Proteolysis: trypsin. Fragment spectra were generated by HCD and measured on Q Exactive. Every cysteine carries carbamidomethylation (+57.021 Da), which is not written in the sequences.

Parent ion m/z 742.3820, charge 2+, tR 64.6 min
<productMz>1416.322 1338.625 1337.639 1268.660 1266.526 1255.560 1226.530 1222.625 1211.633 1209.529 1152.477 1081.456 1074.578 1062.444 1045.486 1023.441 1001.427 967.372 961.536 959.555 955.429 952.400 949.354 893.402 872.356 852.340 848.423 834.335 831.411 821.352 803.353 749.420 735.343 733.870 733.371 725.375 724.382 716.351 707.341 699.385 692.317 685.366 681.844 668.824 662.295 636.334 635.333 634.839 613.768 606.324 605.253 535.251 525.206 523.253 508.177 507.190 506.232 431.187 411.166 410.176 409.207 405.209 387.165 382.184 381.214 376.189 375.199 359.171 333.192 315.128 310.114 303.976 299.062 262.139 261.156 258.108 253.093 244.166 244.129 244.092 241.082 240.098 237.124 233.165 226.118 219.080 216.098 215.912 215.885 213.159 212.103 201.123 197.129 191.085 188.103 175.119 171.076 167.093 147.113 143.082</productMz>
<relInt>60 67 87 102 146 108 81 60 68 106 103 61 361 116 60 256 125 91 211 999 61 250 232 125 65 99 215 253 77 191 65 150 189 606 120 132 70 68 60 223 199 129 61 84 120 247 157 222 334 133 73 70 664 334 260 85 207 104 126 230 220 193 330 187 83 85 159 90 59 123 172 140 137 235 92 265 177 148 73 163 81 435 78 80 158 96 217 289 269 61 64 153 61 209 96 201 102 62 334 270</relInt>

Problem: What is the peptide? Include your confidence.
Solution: NTGHDPIILNFDK
ID confidence: confident, 99%

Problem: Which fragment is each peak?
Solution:
| m/z | ion |
|---|---|
| 147.113 | y1 |
| 188.103 | a2 |
| 216.098 | b2 |
| 244.129 | y2-H2O |
| 253.093 | internal HD |
| 262.139 | y2 |
| 310.114 | internal GHD |
| 359.171 | b7-H2O 2+ |
| 382.184 | a4 |
| 409.207 | y3 |
| 410.176 | b4 |
| 506.232 | y4-NH3 |
| 507.190 | b5-H2O |
| 508.177 | b5-NH3 |
| 523.253 | y4 |
| 525.206 | b5 |
| 606.324 | y10 2+ |
| 634.839 | y11 2+ |
| 636.334 | y5 |
| 685.366 | y12 2+ |
| 707.341 | a7 |
| 733.371 | precursor-H2O 2+ |
| 733.870 | precursor-NH3 2+ |
| 735.343 | b7 |
| 749.420 | y6 |
| 831.411 | b8-NH3 |
| 848.423 | b8 |
| 959.555 | y8 |
| 1074.578 | y9 |
| 1211.633 | y10 |
| 1222.625 | b11 |
| 1268.660 | y11 |
| 1337.639 | b12 |

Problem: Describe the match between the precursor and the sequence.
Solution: Calculated m/z: 742.3806; error: +1.9 ppm.

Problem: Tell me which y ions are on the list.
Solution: y1, y2, y3, y4, y5, y6, y8, y9, y10, y11 and y12.